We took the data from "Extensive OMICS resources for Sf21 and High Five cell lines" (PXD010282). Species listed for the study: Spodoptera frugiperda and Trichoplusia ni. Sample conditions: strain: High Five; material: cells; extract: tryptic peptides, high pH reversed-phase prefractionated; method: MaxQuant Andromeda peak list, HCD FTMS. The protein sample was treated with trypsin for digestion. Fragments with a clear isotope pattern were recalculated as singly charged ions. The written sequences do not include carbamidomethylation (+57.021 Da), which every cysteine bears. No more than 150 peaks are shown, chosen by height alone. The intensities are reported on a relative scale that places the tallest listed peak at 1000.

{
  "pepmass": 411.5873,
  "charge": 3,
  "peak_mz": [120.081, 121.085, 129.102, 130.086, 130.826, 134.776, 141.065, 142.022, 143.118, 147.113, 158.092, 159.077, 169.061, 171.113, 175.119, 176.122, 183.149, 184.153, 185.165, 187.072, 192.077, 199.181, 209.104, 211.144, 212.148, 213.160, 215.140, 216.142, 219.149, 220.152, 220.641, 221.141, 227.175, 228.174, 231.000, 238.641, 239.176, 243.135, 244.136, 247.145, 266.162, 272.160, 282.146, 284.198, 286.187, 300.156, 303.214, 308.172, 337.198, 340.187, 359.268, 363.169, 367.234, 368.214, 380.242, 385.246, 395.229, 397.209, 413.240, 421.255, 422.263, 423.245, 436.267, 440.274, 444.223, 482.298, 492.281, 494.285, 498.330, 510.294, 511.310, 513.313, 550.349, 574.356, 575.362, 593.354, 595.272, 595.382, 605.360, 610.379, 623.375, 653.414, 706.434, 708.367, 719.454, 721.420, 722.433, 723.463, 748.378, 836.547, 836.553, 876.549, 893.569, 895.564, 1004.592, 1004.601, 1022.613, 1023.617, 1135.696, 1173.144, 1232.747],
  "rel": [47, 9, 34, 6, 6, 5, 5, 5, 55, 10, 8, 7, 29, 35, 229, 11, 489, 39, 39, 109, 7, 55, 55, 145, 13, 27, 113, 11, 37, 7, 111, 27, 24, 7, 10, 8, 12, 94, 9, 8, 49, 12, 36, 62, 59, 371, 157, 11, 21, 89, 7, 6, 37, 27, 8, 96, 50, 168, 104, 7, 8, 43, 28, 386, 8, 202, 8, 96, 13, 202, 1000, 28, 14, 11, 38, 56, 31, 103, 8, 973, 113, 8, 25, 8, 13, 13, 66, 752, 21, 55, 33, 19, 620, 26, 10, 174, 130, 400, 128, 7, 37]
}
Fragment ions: 175.119 y1 +R, 303.214 y2 +K, 440.274 y3 +H, 220.641 y3++, 511.310 y4 +A, 610.379 y5 +V, 723.463 y6 +L, 836.547 y7 +L, 893.569 y8 +G, 1022.613 y9 +E, 1135.696 y10 +L, 211.144 b2 +PL, 340.187 b3 +E, 397.209 b4 +G, 510.294 b5 +L, 623.375 b6 +L, 158.092 y1-NH3, 286.187 y2-NH3, 422.263 y3-H2O, 423.245 y3-NH3, 494.285 y4-NH3, 593.354 y5-NH3, 706.434 y6-NH3, 876.549 y8-NH3, 1004.601 y9-H2O, 492.281 b5-H2O, 183.149 a2, 482.298 a5, 595.382 a6, 1232.747 precursor, 143.118 internal GL-CO, 159.077 internal EG-CO, 169.061 internal EG-H2O, 171.113 internal GL, 185.165 internal LV-CO, 187.072 internal EG, 199.181 internal LL-CO, 209.104 internal AH, 213.160 internal LV, 215.140 internal LE-CO, 227.175 internal LL, 243.135 internal LE, 266.162 internal HK, 282.146 internal LEG-H2O, 284.198 internal GLL, 300.156 internal LEG, 308.172 internal VAH, 337.198 internal AHK, 413.240 internal LEGL, 421.255 internal LVAH, 436.267 internal VAHK, 176.122 y1 13C, 184.153 a2 13C, 212.148 b2 13C, 216.142 internal LE-CO 13C, 221.141 y3++ 13C, 244.136 internal LE 13C
Best candidate: PLEGLLVAHKR
Estimated confidence: 0.99
Chemical formula: C56H97N17O14 | Calculated monoisotopic mass: 1231.7401 Da | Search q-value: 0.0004